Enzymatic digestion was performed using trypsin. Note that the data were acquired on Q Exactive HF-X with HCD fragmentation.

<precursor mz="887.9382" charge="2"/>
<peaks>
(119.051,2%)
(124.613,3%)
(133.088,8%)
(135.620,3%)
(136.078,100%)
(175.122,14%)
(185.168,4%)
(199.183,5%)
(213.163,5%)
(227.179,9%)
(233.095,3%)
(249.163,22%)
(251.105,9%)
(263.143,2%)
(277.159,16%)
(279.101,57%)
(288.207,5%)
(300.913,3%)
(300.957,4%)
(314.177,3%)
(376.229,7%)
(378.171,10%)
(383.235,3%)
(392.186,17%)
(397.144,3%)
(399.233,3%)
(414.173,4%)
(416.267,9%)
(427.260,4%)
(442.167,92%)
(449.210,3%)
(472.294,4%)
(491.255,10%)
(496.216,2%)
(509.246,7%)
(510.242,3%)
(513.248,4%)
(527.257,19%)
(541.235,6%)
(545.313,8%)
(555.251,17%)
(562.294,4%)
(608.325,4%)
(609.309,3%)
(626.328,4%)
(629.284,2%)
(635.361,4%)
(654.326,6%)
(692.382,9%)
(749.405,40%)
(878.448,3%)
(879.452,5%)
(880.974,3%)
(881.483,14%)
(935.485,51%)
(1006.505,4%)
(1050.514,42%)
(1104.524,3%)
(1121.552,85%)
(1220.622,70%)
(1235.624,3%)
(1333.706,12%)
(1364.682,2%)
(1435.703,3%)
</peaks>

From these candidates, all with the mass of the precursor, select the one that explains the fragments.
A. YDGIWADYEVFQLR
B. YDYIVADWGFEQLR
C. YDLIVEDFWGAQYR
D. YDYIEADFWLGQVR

It's B: YDYIVADWGFEQLR. A count of matched b and y ions gives 5 for A, 15 for B, 3 for C and 6 for D.

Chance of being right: 0.99
Ion assignments:
136.08,immonium Y
175.12,y1
185.17,IV-CO internal
213.16,IV internal
249.16,YI-CO internal
251.11,a2
277.16,YI internal
279.10,b2
288.21,y2
376.23,YIV internal
392.19,DYI internal
414.17,a3
416.27,y3
442.17,b3
491.26,DYIV internal
527.26,a4
545.31,y4
555.25,b4
626.33,a5
654.33,b5
692.38,y5
749.41,y6
935.49,y7
1050.51,y8
1104.52,y9-NH3
1121.55,y9
1220.62,y10
1333.71,y11
Likely co-fragmented peptide: ILIAELDGAGADYPLSR, 2+, precursor 887.49. Ions: b2 227.18, y4 472.29, y5 635.36, y8 878.45, y10 1006.51